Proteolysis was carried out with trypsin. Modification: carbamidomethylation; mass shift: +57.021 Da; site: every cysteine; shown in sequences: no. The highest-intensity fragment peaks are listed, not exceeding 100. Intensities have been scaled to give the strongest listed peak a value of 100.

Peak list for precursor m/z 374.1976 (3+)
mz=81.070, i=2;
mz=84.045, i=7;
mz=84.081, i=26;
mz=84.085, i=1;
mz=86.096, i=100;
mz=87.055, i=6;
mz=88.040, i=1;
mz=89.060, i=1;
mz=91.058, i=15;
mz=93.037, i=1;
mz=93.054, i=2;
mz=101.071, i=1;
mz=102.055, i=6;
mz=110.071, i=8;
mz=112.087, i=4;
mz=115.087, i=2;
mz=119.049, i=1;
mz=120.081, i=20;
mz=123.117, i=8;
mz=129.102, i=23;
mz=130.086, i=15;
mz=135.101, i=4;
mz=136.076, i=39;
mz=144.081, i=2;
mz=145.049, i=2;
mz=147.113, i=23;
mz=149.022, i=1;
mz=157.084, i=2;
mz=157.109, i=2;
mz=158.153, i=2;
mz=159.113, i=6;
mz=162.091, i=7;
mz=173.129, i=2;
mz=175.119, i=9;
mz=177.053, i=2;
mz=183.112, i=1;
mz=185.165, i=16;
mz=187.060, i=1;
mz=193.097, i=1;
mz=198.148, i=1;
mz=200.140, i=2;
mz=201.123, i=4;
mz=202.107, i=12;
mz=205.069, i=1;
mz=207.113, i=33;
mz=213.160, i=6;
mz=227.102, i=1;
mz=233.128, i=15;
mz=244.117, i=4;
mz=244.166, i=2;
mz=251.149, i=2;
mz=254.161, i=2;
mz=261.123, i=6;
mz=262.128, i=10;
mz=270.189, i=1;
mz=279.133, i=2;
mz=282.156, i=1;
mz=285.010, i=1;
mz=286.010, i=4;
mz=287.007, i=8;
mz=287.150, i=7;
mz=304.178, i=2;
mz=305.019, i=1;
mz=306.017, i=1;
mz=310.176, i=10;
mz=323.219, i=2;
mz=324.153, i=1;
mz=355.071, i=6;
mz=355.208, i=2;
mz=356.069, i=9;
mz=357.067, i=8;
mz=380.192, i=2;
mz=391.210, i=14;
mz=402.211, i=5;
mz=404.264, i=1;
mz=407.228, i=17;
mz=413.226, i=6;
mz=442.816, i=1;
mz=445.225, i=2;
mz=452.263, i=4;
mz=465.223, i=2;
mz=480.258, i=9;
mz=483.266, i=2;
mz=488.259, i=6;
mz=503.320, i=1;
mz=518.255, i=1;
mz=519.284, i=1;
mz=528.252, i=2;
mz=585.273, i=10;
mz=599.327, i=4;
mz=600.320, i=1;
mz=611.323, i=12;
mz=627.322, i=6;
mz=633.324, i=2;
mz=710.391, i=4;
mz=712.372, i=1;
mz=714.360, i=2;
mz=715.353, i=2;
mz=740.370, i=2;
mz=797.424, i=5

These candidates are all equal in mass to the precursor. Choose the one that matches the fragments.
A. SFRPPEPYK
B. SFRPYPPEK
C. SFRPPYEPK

SFRPPEPYK, listed as A. Count the b and y ions that match: 7 for A, 4 for B and 5 for C.

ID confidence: 99%
Annotation:
147.113 → y1 +K
310.176 → y2 +Y
407.228 → y3 +P
633.324 → y5 +PE
391.210 → b3 +SFR
488.259 → b4 +P
714.360 → b6 +PE
129.102 → y1-H2O
130.086 → y1-NH3
712.372 → y6-H2O
207.113 → a2
324.153 → int. PPE
480.258 → int. RPPE
84.045 → imm(E-H2O)
84.081 → imm(K-NH3)
102.055 → imm(E)
112.087 → imm(R-NH3)
120.081 → imm(F)
136.076 → imm(Y)